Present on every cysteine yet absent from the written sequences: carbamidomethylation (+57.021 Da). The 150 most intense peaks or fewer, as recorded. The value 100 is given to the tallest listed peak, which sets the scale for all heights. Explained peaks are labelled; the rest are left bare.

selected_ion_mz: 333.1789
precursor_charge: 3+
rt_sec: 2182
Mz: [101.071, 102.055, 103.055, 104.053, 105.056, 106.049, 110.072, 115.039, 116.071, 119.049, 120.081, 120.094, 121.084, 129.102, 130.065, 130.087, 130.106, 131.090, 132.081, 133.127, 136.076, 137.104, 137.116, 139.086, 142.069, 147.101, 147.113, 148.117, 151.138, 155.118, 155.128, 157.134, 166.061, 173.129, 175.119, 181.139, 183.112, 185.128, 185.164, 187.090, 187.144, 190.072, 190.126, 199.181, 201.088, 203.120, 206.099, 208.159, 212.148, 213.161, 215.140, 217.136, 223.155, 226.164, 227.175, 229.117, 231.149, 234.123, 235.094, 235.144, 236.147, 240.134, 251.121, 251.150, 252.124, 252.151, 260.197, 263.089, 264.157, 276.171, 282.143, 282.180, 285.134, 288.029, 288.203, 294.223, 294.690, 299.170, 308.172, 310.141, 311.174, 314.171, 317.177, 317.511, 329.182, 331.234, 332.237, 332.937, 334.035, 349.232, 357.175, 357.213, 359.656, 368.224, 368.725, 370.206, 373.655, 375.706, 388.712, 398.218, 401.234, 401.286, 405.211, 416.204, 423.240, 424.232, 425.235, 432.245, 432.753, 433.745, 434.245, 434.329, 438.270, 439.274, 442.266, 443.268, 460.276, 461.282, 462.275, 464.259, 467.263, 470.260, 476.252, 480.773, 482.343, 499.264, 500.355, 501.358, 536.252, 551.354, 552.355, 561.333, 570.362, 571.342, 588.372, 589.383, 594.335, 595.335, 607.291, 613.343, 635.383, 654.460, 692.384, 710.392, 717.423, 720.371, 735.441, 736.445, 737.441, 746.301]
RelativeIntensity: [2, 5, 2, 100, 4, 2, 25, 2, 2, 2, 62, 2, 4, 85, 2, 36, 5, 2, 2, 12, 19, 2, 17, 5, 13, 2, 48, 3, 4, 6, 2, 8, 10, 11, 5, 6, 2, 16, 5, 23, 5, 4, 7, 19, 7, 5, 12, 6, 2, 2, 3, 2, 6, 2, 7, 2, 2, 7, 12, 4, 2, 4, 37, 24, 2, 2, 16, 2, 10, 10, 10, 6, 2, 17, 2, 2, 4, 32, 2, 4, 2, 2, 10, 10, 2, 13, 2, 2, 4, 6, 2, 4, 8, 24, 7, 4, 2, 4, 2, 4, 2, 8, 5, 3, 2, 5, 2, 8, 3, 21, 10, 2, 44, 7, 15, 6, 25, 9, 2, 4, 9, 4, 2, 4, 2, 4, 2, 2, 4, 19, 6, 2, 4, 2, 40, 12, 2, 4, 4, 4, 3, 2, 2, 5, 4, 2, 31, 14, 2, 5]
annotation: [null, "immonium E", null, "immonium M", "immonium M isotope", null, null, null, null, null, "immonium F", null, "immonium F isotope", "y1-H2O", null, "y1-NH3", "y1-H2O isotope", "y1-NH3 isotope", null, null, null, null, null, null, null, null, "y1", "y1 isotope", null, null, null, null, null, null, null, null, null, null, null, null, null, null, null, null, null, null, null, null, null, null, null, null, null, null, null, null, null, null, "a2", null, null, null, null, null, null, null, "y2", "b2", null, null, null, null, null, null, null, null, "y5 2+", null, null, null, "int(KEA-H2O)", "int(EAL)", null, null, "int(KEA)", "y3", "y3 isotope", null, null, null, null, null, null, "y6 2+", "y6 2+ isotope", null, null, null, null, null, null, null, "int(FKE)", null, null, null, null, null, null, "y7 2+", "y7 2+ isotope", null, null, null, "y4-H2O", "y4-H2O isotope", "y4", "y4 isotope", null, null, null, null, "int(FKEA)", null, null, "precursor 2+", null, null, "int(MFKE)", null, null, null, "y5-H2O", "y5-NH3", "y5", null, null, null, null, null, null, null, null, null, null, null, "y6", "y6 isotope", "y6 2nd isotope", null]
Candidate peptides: {"MMFKEALK": "99%"}
Molecular formula: C45H76N10O11S2
Error: +1.2 ppm
Explained intensity: 47%
Cleavages seen: 7 of 7
Stretches of unproven order: none

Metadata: Origin (species): Homo sapiens. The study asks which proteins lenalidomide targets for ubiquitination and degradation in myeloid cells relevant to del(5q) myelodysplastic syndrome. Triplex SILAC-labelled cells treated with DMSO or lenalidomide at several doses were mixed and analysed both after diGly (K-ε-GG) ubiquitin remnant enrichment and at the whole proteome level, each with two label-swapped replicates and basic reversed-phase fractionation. The sample: extract: whole proteome; method: triplex SILAC (light/medium/heavy), basic reversed-phase fractionation, Q Exactive; silac mix: light DMSO, medium lenalidomide 1 uM, heavy lenalidomide 10 uM; fraction: 10. Proteins were subjected to digestion with trypsin. For these spectra the fragmentation method was HCD.